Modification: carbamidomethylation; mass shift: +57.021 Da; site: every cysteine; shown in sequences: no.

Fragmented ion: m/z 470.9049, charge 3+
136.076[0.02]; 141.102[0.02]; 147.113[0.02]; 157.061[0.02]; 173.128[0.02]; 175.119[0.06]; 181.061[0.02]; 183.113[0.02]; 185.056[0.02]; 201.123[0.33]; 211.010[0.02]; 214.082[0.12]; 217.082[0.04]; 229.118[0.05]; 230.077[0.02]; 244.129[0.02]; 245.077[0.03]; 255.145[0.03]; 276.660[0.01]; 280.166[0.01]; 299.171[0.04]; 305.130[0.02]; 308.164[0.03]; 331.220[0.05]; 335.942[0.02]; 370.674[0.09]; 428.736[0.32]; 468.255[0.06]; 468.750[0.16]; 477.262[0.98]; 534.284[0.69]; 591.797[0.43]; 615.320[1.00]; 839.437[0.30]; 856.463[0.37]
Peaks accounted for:
- 175.119: y1
- 201.123: a2
- 229.118: b2
- 230.077: internal DN
- 280.166: y4^2
- 331.220: y2
- 428.736: y7^2
- 468.255: y8-H2O^2
- 468.750: y8-NH3^2
- 477.262: y8^2
- 534.284: y9^2
- 591.797: y10^2
- 839.437: y7-NH3
- 856.463: y7
Top candidate: DIDNPPAEVERR (secure, 99%)
PTMs: none | Precursor mass error: +2.1 ppm | Matched intensity: 70% | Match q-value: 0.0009 | Source protein: Perilipin-1 (PLIN1, O60240) | Organism: Homo sapiens | Order not shown by the fragments: D1-I2, P6-E8, V9-E10

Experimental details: The sample material stems from Homo sapiens. The study asks whether the tumor extracellular matrix directly educates tumor-associated macrophage phenotypes in ovarian cancer omental metastasis. Patient metastatic tissues were decellularized, and their ECM composition was profiled by ECM-focused proteomics; these profiles were grouped into ECM composition groups and related to disease score and immune cell counts. Monocytes were then cultured on the decellularized tissues. The sample: clinical group: ovarian cancer metastasis; extract: ECM enrichment, urea solubilization, trypsin digest. The digest was prepared with trypsin. These spectra were measured on Q Exactive.